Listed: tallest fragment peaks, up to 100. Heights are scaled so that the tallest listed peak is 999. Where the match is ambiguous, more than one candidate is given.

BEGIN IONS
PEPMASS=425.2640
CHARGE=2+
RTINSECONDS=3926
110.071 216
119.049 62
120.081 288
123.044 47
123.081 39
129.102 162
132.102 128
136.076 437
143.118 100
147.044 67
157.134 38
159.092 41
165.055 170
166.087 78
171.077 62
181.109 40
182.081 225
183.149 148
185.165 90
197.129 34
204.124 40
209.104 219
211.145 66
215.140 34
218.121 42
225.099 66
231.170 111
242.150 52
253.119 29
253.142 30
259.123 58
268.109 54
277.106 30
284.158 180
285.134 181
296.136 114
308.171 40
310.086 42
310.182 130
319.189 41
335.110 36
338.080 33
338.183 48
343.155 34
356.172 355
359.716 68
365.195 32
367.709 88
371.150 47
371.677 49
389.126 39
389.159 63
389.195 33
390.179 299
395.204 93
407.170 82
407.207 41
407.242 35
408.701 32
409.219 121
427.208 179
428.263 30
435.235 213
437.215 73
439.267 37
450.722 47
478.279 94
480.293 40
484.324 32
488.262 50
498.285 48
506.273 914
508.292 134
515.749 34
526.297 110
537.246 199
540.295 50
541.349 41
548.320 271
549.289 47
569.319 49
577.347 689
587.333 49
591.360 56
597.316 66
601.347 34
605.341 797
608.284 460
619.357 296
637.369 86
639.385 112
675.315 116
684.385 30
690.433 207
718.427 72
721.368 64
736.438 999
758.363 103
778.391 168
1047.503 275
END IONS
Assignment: LPISHAVL
How sure: 50%
Not ruled out: LPLSHAVI - 50%
Mass alone cannot separate the I and L versions.
Labelled peaks, assuming the first:
y7 736.44
internal-PISHA 506.27
internal-PISHAV 605.34
b6 619.36
b5 548.32
imm. H 110.07
internal-PISH 435.24
a7 690.43
a2 183.15
y5-H2O 508.29
b6²⁺ 310.18
y1 132.10
internal-ISHA 409.22
internal-SHA 296.14
y6 639.39
y2 231.17
y5 526.30
internal-SHAV 395.20
b7 718.43
b7²⁺ 359.72
b2 211.15
a6 591.36
internal-ISH 338.18
internal-HAV 308.17
y4 439.27
b6-H2O 601.35

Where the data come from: Organism: Homo sapiens. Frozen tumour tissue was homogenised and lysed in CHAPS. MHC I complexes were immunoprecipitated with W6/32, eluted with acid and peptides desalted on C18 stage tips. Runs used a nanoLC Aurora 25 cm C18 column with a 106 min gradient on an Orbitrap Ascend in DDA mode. Conditions of this sample: material: primary tumor tissue (colon); clinical group: colorectal adenocarcinoma; extract: HLA class I peptides (W6/32 immunoprecipitation). Enzyme: none (no digestion step). The spectra were recorded on Orbitrap Ascend.